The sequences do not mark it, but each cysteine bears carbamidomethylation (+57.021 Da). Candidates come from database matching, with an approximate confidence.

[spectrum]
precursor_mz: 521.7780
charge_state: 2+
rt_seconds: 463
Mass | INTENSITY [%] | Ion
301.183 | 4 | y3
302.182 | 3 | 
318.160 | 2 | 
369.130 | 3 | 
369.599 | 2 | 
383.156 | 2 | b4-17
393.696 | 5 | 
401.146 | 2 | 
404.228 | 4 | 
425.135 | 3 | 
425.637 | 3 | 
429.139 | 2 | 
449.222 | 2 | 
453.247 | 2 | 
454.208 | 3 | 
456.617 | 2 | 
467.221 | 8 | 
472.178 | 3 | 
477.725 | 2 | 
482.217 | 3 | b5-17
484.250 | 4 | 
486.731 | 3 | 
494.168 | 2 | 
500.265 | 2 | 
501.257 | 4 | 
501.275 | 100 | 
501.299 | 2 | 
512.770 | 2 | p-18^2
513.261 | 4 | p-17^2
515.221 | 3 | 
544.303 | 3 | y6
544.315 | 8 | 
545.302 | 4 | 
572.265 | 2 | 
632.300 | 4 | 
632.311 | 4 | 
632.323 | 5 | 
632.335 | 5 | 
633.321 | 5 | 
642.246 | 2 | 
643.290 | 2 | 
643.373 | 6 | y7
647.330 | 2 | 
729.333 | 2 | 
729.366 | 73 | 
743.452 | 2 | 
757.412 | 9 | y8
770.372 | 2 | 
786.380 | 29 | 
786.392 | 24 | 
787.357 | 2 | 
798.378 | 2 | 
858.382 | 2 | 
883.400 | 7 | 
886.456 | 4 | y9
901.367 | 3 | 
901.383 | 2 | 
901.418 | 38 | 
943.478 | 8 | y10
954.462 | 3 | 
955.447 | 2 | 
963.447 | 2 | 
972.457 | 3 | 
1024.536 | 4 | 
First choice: VGENVATAPGK (confidence 0.90)
PTMs: none
Molecular formula: C44H75N13O16
Error: -3.9 ppm
Explained intensity: 10%
Observed mass: 1041.541 Da
Stretches of unproven order: A6-A8, P9-K11

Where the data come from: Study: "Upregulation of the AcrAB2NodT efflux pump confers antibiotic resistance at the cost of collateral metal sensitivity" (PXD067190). The specimen is from Caulobacter vibrioides. The sample: material: whole cells (total protein fraction). Digestion enzyme: trypsin. The experiment used timsTOF Pro as its mass spectrometer.